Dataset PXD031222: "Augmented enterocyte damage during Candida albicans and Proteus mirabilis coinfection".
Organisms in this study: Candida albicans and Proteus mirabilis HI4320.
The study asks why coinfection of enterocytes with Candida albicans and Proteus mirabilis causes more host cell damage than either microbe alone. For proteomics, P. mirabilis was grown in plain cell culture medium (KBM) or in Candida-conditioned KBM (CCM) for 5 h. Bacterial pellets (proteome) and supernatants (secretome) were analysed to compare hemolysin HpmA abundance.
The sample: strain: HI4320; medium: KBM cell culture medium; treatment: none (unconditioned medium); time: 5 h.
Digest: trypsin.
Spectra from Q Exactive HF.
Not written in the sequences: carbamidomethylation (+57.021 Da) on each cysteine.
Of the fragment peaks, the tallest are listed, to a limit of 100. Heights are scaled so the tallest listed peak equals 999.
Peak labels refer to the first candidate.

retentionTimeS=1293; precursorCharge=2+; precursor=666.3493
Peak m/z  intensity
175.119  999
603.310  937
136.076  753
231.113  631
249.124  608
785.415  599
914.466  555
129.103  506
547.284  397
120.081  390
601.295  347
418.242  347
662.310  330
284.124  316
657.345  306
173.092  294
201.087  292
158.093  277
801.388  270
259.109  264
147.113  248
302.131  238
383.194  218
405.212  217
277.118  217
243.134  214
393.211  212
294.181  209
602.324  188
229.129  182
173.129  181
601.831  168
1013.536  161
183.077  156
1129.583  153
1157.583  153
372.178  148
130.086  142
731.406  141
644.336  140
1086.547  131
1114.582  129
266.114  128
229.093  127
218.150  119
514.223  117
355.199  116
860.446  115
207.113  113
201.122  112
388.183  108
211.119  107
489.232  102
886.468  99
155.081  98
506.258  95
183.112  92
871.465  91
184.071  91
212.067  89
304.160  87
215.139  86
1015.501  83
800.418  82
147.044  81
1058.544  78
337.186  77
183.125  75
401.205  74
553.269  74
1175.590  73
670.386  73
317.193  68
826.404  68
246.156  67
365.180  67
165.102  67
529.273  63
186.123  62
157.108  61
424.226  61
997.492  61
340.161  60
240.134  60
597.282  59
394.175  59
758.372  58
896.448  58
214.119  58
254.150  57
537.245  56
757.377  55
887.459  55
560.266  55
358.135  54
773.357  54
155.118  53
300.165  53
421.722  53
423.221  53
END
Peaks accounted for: 175.12 = y1 +R, 246.16 = y2 +A, 317.19 = y3 +A, 418.24 = y4 +T, 547.28 = y5 +E, 662.31 = y6 +D, 601.83 = y11^2, 201.09 = b2 +EA, 302.13 = b3 +T, 401.21 = b4 +V, 670.39 = b6 +LR, 785.42 = b7 +D, 393.21 = b7^2, 914.47 = b8 +E, 1015.50 = b9 +T, 1086.55 = b10 +A, 1157.58 = b11 +A, 157.11 = y1-H2O, 158.09 = y1-NH3, 229.13 = y2-NH3, 300.17 = y3-NH3, 529.27 = y5-H2O, 801.39 = y7-NH3, 1013.54 = y9-NH3, 1114.58 = y10-NH3, 183.08 = b2-H2O, 284.12 = b3-H2O, 383.19 = b4-H2O, 896.45 = b8-H2O, 997.49 = b9-H2O, 173.09 = a2, 886.47 = a8, 1058.54 = a10, 1129.58 = a11, 657.35 = parent-H2O^2, 173.13 = internal-TV-CO, 183.11 = internal-TV-H2O, 201.12 = internal-TV
Putative peptide: EATVLRDETAAR [0.99]
Formula: C54H94N18O21
Monoisotopic mass: 1330.6841 Da
Mass error: -0.0 ppm
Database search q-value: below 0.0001
Protein: Chromosome partition protein (mukB, B4ET39)
Residues: 641-652
Species: Proteus mirabilis
Neutral mass: 1330.684 Da